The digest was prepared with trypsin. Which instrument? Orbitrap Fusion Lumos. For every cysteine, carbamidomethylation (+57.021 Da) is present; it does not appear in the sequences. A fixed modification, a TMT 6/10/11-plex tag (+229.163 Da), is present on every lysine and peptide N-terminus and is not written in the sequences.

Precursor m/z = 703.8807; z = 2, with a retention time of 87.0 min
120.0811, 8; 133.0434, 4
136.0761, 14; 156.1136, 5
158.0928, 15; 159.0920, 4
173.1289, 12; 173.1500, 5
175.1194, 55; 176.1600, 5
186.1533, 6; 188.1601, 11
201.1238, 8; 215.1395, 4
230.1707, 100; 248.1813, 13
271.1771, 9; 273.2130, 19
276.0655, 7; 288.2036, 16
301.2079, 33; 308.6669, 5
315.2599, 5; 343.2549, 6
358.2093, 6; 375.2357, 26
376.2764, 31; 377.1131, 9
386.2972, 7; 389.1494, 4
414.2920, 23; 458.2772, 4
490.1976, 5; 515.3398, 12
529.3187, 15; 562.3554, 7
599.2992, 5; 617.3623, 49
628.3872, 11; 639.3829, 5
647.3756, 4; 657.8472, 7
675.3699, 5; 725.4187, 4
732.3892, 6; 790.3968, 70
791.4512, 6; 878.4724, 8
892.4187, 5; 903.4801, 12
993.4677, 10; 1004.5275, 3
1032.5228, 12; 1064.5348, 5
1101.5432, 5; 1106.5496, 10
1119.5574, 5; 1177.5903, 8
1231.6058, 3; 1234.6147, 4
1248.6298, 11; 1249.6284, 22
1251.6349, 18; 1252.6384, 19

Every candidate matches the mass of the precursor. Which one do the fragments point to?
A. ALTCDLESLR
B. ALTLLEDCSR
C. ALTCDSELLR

The peptide is ALTCDLESLR (A). b and y ion matches: 16 for A, 7 for B and 13 for C.

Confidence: 99%
Ions assigned:
- 230.1707: intact tag
- 790.3968: b5
- 175.1194: y1
- 617.3623: y5
- 301.2079: b1
- 375.2357: y3
- 414.2920: b2
- 273.2130: a1
- 288.2036: y2
- 158.0928: y1-NH3
- 1032.5228: b7
- 173.1289: internal SL-CO
- 903.4801: b6
- 515.3398: b3
- 1106.5496: y9
- 993.4677: y8
- 377.1131: internal TCD
- 271.1771: y2-NH3
- 201.1238: internal SL
- 386.2972: a2
- 276.0655: internal CD
- 358.2093: y3-NH3
- 732.3892: y6
- 490.1976: internal LTCD
- 1101.5432: b8-H2O
- 1119.5574: b8
- 892.4187: y7
- 675.3699: b4
- 389.1494: internal CDL
- 215.1395: internal LT
- 133.0434: imm(C(cam))
- 647.3756: a4
- 1004.5275: a7